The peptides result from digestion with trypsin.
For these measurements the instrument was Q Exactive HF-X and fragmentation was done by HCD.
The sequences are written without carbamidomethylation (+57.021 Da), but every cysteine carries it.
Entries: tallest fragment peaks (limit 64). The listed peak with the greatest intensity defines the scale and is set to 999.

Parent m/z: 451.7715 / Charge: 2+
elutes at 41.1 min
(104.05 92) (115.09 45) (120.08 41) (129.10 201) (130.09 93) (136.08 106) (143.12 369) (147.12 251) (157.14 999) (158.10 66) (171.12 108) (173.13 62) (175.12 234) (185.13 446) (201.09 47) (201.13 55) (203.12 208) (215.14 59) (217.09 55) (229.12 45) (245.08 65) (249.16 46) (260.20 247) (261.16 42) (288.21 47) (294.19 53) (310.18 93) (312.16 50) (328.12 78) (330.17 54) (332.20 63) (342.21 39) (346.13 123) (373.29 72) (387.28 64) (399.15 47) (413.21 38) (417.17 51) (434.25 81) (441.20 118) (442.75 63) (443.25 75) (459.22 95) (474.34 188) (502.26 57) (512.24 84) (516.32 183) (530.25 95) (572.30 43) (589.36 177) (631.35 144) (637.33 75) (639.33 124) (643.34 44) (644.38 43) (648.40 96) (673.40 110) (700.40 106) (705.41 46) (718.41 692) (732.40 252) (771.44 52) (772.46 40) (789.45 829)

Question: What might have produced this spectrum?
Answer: LAEDTLLK (confidence 99%)

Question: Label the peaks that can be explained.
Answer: 147.12 (y1), 260.20 (y2), 373.29 (y3), 474.34 (y4), 589.36 (y5), 718.41 (y6), 789.45 (y7), 185.13 (b2), 530.25 (b5), 643.34 (b6), 129.10 (y1-H2O), 130.09 (y1-NH3), 700.40 (y6-H2O), 771.44 (y7-H2O), 512.24 (b5-H2O), 157.14 (a2), 502.26 (a5), 201.09 (int. AE), 215.14 (int. TL), 217.09 (int. DT), 245.08 (int. ED), 312.16 (int. DTL-H2O), 328.12 (int. EDT-H2O), 330.17 (int. DTL), 346.13 (int. EDT), 417.17 (int. AEDT), 459.22 (int. EDTL)

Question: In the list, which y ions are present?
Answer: y1, y2, y3, y4, y5, y6 and y7.

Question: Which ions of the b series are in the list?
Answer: b2, b5 and b6.

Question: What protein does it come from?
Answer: Diacylglycerol kinase (CNY62_08705, A0A1D2LL47, Brochothrix thermosphacta), residues 24 to 31 (shared; other genes: 1).